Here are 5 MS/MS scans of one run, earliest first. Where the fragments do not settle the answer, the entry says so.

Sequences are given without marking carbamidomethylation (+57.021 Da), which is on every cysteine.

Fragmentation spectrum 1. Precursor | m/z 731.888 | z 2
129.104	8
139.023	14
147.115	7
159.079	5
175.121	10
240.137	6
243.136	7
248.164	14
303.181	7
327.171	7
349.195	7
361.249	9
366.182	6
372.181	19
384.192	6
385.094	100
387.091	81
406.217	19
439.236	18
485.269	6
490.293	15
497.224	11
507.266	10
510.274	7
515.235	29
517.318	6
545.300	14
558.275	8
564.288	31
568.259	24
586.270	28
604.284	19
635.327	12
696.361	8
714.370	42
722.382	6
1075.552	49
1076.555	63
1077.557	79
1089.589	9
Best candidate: GTVDPEKLTGESTK with an M+1 precursor
Confidence: moderate
Could also be: nothing close
Peaks accounted for: 129.104: y1-18; 147.115: y1; 159.079: b2; 240.137: b3-18; 248.164: y2; 545.300: y10^2; 564.288: b11^2; 722.382: precursor-18^2; 1089.589: y10

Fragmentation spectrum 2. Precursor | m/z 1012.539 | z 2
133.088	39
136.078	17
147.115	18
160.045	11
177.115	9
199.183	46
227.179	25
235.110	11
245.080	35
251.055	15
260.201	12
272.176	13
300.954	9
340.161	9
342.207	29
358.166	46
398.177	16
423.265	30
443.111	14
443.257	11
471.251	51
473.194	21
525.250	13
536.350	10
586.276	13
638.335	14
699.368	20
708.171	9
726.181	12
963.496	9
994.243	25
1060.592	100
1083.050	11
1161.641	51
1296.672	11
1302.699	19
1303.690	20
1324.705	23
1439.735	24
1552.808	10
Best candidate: IIDELDYTPNQNAIYLK with an M+1 precursor
Confidence: very high
Could also be: nothing close
PTMs: none; Elemental formula: C92H143N21O30; Calculated monoisotopic mass: 2022.0310 Da; Explained intensity: 69%; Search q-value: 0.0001
Peaks accounted for: 136.078: immonium Y; 147.115: y1; 199.183: a2; 227.179: b2; 245.080: int(DE); 260.201: y2; 342.207: b3; 358.166: int(IDE); 423.265: y3; 443.257: a4; 471.251: b4; 473.194: int(DELD); 525.250: int(PNQNA); 536.350: y4; 638.335: int(PNQNAI); 699.368: b6; 1060.592: y9; 1161.641: y10; 1324.705: y11; 1439.735: y12; 1552.808: y13

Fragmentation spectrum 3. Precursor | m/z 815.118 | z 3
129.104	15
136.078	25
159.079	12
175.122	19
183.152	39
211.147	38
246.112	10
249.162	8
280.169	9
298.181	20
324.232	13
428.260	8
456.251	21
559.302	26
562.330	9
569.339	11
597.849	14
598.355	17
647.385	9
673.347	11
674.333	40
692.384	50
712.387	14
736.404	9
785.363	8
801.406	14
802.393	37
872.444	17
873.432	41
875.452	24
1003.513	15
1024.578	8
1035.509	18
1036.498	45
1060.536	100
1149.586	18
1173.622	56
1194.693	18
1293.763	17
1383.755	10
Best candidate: IKELNPLSEVAVLYAQN[Deamidated]GNNVR with an M+1 precursor
Confidence: high
Could also be: nothing close
PTMs: deamidation on N17; Elemental formula: C107H176N30O35; Calculated monoisotopic mass: 2441.2914 Da; Explained intensity: 43%
Peaks accounted for: 136.078: immonium Y; 175.122: y1; 280.169: int(PLS-18); 298.181: int(PLS); 559.302: y5; 562.330: b10^2; 597.849: b11^2; 598.355: b11^2 M+1; 647.385: b12^2; 674.333: y6; 785.363: y7-17; 802.393: y7; 873.432: y8; 1024.578: b9; 1036.498: y9; 1149.586: y10; 1194.693: b11; 1293.763: b12

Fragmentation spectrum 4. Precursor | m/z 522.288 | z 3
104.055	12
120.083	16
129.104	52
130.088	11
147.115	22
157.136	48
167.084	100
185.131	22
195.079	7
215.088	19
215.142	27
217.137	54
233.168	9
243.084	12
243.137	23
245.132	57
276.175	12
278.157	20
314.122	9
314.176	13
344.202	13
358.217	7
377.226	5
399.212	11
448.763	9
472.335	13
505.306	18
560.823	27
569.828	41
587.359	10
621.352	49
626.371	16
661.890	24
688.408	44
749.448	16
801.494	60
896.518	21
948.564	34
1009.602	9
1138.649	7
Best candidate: [Glu->pyro-Glu]-EMAIELFKPFVMK
Confidence: moderate
Could also be: nothing close
Peaks accounted for: 104.055: immonium M; 120.083: immonium F; 129.104: y1-18; 130.088: y1-17; 147.115: y1; 215.088: a2; 243.084: b2; 278.157: y2; 314.122: b3; 314.176: int(AIE); 344.202: int(PFV); 377.226: y3; 448.763: y7^2; 505.306: y8^2; 560.823: y9-18^2; 569.828: y9^2; 621.352: y5; 626.371: y10^2; 661.890: y11^2; 749.448: y6; 896.518: y7; 1009.602: y8; 1138.649: y9

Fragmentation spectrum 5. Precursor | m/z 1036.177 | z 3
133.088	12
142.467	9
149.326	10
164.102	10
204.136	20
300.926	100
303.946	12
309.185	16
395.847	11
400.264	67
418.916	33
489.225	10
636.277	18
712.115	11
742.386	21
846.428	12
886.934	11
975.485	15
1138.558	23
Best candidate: MLEDFIPIYDATVMNNVYEADM[Oxidation]IPVGK with an M+2 precursor
Confidence: low
Could also be: nothing close
Peaks accounted for: 204.136: y2; 400.264: y4; 636.277: b5; 975.485: y9; 1138.558: y10

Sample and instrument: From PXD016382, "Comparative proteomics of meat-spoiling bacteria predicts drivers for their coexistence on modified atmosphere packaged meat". Recorded for this sample: material: bacterial cells; medium: meat simulation medium; time: exponential growth phase. The peptides result from digestion with trypsin. Note that the data were acquired on Q Exactive HF-X with HCD fragmentation.